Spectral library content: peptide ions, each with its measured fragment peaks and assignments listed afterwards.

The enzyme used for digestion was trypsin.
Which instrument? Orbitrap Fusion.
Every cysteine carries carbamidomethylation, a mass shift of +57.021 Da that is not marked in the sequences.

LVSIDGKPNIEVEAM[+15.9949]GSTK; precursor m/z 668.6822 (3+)
147.112 84 y1
173.128 313 internal SI-CO
175.118 51
185.147 35
185.164 999 a2
186.123 270 internal GK
201.122 171 internal SI
212.102 46 internal PN
213.159 390 b2
248.159 42 y2
282.180 135 b3-H2O
283.139 250
300.190 151 b3
301.149 168 internal DGK
316.147 47 internal SID
317.077 223
319.073 47
325.185 74 internal PNI
392.210 61 y4
398.715 41
406.239 42
454.227 49 internal PNIE
501.267 62
546.279 72
610.286 176 y6
646.306 50 y12(2+)
660.299 51
739.335 204 y7
748.771 80
838.398 54 y8
864.442 88 y17-CH4SO(2+)
864.945 148 y17-CH4SO(2+) M+1
896.440 199 y17(2+)
957.503 56
967.440 70 y9
1216.615 77
1227.624 400 y12-CH4SO
1230.626 56
1291.614 508 y12
Match confidence: 99%